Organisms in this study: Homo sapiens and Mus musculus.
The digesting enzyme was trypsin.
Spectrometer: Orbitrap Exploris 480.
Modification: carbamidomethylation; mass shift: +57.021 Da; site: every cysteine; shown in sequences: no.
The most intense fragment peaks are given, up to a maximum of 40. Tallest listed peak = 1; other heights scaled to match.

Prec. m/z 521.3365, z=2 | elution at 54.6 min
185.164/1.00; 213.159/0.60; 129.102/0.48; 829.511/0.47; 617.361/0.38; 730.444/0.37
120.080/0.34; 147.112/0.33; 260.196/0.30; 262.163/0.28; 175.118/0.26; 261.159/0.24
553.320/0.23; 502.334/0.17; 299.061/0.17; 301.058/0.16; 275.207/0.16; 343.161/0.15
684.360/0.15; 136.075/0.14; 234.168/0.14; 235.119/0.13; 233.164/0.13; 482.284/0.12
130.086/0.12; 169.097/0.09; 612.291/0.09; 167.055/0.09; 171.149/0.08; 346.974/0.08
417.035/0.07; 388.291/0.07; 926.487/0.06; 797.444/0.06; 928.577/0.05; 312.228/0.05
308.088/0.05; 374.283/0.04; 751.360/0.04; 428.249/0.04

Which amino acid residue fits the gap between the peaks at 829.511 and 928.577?
The two peaks differ by 99.066; this matches valine (V), residue mass 99.068.

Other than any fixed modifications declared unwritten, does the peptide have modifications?
No, nothing to report.

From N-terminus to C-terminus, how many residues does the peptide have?
9 amino acid residues.

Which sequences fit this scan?
IVVDQIVKK
Match probability: 99%

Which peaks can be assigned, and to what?
y1-H2O+ = 129.102, y1-NH3+ = 130.086, y1+ = 147.112, a2+ = 185.164, b2+ = 213.159, y2+ = 275.207, b3+ = 312.228, int VDQ = 343.161, y6+ = 730.444, y7+ = 829.511, y8+ = 928.577

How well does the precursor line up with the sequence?
The m/z should be 521.3370 in theory, so the error is -0.9 ppm.

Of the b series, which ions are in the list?
b2 and b3.

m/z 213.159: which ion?
That's b2+ at m/z 213.159, in other words the first 2 residues (IV), charge 1+.